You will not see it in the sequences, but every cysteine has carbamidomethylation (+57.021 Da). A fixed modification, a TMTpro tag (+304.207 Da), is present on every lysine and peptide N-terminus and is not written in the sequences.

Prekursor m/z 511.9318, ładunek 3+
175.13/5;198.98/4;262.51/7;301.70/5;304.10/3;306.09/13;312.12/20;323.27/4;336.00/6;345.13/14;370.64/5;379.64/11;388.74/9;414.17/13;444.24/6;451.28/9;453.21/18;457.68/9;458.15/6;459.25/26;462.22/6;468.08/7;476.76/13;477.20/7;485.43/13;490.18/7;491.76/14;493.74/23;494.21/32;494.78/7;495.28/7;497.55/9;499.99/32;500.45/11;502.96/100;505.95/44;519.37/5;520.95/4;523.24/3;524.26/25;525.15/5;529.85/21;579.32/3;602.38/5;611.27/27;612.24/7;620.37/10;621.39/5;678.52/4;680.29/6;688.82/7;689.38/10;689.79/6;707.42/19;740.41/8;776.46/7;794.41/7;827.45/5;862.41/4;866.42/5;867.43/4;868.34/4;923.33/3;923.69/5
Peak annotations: y1 175.13; y2 312.12; y4 524.26; y5 611.27; y5²⁺ 306.09; y6 740.41; y6²⁺ 370.64; y7 827.45; y7²⁺ 414.17; y8²⁺ 457.68; b2 519.37; b3 620.37; b4 707.42; b5 794.41; b6²⁺ 462.22; b10²⁺ 680.29; b3-H2O 602.38; b4-H2O 689.38; b5-H2O 776.46; b5-H2O²⁺ 388.74; b6-H2O²⁺ 453.21; y4 13C 525.15; y5 13C 612.24; b3 13C 621.39
Best candidate: LTTSSESPDHR
Probability correct: 0.99
PTMs: only the fixed ones

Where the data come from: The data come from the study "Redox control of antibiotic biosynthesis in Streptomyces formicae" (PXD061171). Sample species: Streptomyces formicae. The sample: material: whole-cell biomass; medium: SFM agar; time: 5 days growth. The digestion used trypsin. Run on Orbitrap Eclipse, fragmented with CID. MS2 resolution: low (0.5 m/z tolerance).